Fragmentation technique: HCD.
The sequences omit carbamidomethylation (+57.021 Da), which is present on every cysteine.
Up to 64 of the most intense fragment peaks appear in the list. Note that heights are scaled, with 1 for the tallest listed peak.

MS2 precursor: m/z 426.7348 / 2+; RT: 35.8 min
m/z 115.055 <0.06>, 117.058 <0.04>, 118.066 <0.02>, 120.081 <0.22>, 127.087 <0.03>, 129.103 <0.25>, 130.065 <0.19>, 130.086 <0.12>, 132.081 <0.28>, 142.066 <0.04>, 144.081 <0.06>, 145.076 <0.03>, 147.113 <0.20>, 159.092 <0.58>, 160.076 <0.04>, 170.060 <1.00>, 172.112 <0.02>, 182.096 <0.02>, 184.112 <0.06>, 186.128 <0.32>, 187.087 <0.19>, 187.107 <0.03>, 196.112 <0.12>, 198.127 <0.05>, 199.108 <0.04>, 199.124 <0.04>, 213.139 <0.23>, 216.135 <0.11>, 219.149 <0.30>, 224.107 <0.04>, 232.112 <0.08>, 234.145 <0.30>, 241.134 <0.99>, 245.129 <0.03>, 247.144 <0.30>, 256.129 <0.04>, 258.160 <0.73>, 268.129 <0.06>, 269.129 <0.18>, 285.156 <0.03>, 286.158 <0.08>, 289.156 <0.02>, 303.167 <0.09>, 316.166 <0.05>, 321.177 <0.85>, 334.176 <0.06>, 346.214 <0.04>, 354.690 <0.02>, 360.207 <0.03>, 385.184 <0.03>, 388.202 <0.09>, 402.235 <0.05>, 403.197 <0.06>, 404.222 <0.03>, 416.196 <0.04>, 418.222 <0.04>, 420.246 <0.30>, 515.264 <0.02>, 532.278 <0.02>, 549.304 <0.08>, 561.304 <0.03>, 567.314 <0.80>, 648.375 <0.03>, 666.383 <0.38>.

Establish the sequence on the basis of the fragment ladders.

Precursor record: m/z 426.7348 | charge 2+ | neutral mass 851.455 Da.

y ions read from the C-terminal end; the starting point is water plus a proton (19.018):
y1 147.113: +128.095 = K
y2 234.145: +87.032 = S
y3 321.177: +87.032 = S
y4 420.246: +99.069 = V
y5 567.314: +147.068 = F
y6 666.383: +99.069 = V
Whole peptide (MH+) minus the last y ion: 186.08 = W

Sequence matched: WVFVSSK (theoretical mass 851.454 Da).

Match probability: 99%
Assigned peaks:
| m/z | ion |
|---|---|
| 120.08 | imm(F) |
| 129.10 | y1-H2O |
| 130.09 | y1-NH3 |
| 147.11 | y1 |
| 159.09 | imm(W) |
| 187.11 | VS internal |
| 216.14 | y2-H2O |
| 219.15 | VF-CO internal |
| 234.15 | y2 |
| 247.14 | VF internal |
| 258.16 | a2 |
| 286.16 | b2 |
| 303.17 | y3-H2O |
| 316.17 | FVS-H2O internal |
| 321.18 | y3 |
| 334.18 | FVS internal |
| 346.21 | VFV internal |
| 402.24 | y4-H2O |
| 418.22 | parent-NH3^2+ |
| 420.25 | y4 |
| 549.30 | y5-H2O |
| 567.31 | y5 |
| 648.38 | y6-H2O |
| 666.38 | y6 |